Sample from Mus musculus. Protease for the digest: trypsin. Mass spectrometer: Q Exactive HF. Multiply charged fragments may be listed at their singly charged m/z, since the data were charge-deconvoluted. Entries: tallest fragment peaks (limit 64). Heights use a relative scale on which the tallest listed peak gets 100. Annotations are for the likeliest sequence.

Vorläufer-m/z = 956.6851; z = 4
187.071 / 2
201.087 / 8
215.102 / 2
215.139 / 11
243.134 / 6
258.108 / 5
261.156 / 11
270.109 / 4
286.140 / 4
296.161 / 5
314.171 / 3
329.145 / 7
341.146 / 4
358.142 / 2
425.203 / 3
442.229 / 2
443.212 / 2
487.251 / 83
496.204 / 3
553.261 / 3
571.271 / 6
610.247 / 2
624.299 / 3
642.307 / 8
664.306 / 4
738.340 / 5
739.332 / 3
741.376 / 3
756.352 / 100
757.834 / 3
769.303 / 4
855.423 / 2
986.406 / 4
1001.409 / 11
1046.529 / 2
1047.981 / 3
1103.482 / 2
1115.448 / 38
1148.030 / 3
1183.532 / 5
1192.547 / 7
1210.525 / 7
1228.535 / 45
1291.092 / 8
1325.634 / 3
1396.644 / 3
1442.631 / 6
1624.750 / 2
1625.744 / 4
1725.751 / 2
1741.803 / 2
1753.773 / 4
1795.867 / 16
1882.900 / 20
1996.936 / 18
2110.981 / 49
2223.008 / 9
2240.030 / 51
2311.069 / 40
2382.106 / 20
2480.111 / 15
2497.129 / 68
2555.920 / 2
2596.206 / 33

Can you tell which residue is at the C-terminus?
Lysine (K)

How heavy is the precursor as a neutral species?
It comes to 3822.711 Da, via (m/z − 1.00728) × 4.

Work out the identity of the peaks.
  261.156 y2 +NK
  487.251 y4 +PE
  756.352 y7 +PGD
  855.423 y8 +V
  1325.634 y12
  741.376 y13++ +R
  1795.867 y16 +GEQ
  1882.900 y17 +S
  1996.936 y18 +N
  2110.981 y19 +N
  2240.030 y20 +E
  2311.069 y21 +A
  2382.106 y22 +A
  2497.129 y23 +D
  2596.206 y24 +V
  243.134 b2 +EI
  314.171 b3 +A
  443.212 b4 +E
  571.271 b5 +Q
  642.307 b6 +A
  1001.409 b9 +DED
  1115.448 b10 +N
  1228.535 b11 +I
  1442.631 b13 +VD
  738.340 y7-H2O
  2223.008 y20-NH3
  2480.111 y23-NH3
  296.161 b3-H2O
  425.203 b4-H2O
  553.261 b5-H2O
  624.299 b6-H2O
  739.332 b7-H2O
  1210.525 b11-H2O
  215.139 a2
  187.071 internal-AD
  201.087 internal-AE
  215.102 internal-VD
  258.108 internal-EQ
  270.109 internal-PGD
  286.140 internal-VDA
  329.145 internal-AEQ
  341.146 internal-PEN
  358.142 internal-PME
  442.229 internal-IAEQ
  496.204 internal-PGDPE
  610.247 internal-PGDPEN

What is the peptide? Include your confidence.
1) EIAEQADEDNIVDAAENNSGEQRPMEIVPGDPENK, very strong, 99%

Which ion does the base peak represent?
The ion y7 gives the peak at m/z 756.352; it corresponds to the last 7 residues (PGDPENK), charge 1+.

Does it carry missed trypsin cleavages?
No.

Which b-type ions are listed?
b2, b3, b4, b5, b6, b9, b10, b11 and b13.

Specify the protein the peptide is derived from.
tRNA (adenine(58)-N(1))-methyltransferase non-catalytic subunit TRM6 (Trmt6, Q8CE96), residues 297 to 331.